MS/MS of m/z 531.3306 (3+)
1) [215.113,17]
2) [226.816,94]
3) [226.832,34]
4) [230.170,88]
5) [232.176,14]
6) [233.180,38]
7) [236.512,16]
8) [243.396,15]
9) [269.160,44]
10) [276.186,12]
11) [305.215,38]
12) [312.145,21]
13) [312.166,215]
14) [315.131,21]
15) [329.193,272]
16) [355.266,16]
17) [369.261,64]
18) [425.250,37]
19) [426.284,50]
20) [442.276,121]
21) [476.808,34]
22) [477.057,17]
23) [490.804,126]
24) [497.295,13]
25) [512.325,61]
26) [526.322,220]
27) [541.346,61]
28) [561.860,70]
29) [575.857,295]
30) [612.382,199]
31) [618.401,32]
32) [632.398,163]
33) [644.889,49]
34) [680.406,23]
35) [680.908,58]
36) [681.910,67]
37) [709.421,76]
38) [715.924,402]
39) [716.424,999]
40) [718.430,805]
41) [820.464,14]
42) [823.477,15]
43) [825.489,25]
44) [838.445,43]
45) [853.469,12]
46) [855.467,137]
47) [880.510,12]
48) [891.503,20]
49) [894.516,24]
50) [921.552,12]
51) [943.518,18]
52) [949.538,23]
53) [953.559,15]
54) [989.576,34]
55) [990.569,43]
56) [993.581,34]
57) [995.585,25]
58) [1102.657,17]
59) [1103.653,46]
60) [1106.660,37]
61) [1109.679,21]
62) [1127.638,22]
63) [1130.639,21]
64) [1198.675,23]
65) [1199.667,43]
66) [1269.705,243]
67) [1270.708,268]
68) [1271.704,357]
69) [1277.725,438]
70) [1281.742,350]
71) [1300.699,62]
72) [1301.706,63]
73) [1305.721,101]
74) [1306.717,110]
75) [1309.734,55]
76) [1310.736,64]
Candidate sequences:
1. [TMTpro]-K[TMTpro]NEAVLPGR, almost certain
Modified residues: a TMTpro tag on the N-terminus and a TMTpro tag on K1
Chemical formula: C58[13C]14H124N16[15N]4O19
Calculated monoisotopic mass: 1590.9703 Da
Error: -0.2 ppm
Explained intensity: 26%
Bond coverage: 6 of 8
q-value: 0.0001
Taxon: Bdellovibrio bacteriovorus
Neutral mass: 1590.970 Da
Residues whose order the peaks leave open: P7-R9
Fragment assignments: 215.11 is y(2)-NH3, 305.22 is cleaved tag, 312.17 is y(3)-NH3, 315.13 is NEA internal, 329.19 is y(3), 369.26 is b(1)++, 425.25 is y(4)-NH3, 426.28 is b(2)++, 442.28 is y(4), 490.80 is b(3)++, 526.32 is b(4)++, 541.35 is y(5), 575.86 is b(5)++, 612.38 is y(6), 632.40 is b(6)++, 838.45 is y(8)-NH3, 855.47 is y(8)

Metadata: Species: Bdellovibrio bacteriovorus HD100. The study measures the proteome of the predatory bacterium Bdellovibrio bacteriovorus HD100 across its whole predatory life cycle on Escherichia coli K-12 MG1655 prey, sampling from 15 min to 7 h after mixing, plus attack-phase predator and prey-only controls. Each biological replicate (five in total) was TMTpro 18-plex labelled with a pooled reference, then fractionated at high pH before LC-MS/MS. The sample: strain: HD100 and K-12 MG1655; material: cell pellet; genotype: wild type; medium: Ca/HEPES buffer. Proteins were cut into peptides with trypsin. The data come from Orbitrap Fusion Lumos.